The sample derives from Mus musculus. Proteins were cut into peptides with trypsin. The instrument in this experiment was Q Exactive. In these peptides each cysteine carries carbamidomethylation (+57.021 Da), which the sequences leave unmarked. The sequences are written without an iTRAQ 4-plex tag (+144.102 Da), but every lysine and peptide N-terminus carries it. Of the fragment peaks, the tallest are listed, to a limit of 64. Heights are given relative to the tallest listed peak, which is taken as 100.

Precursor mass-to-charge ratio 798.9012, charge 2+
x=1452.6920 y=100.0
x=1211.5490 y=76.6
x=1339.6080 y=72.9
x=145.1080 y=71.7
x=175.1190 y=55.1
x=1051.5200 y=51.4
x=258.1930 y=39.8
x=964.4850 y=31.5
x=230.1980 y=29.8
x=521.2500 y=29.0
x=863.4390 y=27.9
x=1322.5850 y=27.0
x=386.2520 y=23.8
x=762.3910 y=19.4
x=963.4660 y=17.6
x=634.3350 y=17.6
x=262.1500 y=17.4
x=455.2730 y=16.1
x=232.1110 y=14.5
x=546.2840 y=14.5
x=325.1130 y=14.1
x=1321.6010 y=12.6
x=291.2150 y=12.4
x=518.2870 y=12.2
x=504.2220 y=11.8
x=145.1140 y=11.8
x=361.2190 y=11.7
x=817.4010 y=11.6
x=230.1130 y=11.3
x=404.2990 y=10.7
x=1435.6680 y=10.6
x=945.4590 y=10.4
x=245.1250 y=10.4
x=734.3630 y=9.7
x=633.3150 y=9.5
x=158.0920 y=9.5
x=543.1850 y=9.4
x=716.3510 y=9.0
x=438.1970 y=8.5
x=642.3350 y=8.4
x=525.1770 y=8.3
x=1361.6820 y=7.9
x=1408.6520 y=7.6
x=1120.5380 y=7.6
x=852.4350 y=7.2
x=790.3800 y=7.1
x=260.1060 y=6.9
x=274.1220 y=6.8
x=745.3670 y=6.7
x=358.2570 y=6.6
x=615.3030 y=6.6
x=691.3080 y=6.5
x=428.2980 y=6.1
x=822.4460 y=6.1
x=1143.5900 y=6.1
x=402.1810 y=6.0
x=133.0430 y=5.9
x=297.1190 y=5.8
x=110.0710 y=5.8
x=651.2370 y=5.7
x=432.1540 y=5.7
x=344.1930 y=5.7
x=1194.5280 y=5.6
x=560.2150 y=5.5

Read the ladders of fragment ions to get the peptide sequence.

The precursor appears at m/z 798.9012 with charge 2+; its neutral mass is 1595.788 Da.

y series | from C-terminus | start H2O + H+ (19.018):
y1 175.1190: +156.1012 = R
y2 262.1500: +87.0310 = S
y3 361.2190: +99.0690 = V
y4 521.2500: +160.0310 = C(+57.02)
y5 634.3350: +113.0850 = L/I
y6 762.3910: +128.0560 = Q
y7 863.4390: +101.0480 = T
y8 964.4850: +101.0460 = T
y9 1051.5200: +87.0350 = S
y10 1211.5490: +160.0290 = C(+57.02)
y11 1339.6080: +128.0590 = Q
From the final y ion to the full peptide (MH+): 257.19 = L/I with the terminal +144.10

b series read N-terminus first; origin at a proton (1.007):
b1 258.1930: +257.1857 = L/I with the terminal +144.10
b2 386.2520: +128.0590 = Q
b3 546.2840: +160.0320 = C(+57.02)
b4 633.3150: +87.0310 = S
b5 734.3630: +101.0480 = T
b7 963.4660: +229.1030 = a gap (could be Q + T, in either order)

LQCSTTQICVSR matches; calculated mass 1595.788 Da. Telling L from I takes more than these masses.

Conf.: 0.99
Fragment matches:
1211.55: y10
1339.61: y11
145.11: cleaved tag
175.12: y1
1051.52: y9
258.19: b1
964.49: y8
230.20: a1
521.25: y4
863.44: y7
1322.59: y11-NH3
386.25: b2
762.39: y6
963.47: b7
634.34: y5
262.15: y2
232.11: int CV-CO
546.28: b3
1321.60: y11-H2O
518.29: a3
504.22: y4-NH3
361.22: y3
817.40: b6-H2O
230.11: int TQ
945.46: b7-H2O
245.13: y2-NH3
734.36: b5
633.32: b4
158.09: y1-NH3
716.35: b5-H2O
790.38: parent-NH3²⁺
260.11: int CV
274.12: int IC
745.37: y6-NH3
358.26: a2
615.30: b4-H2O
402.18: int QIC
133.04: immonium C(cam)
344.19: y3-NH3
1194.53: y10-NH3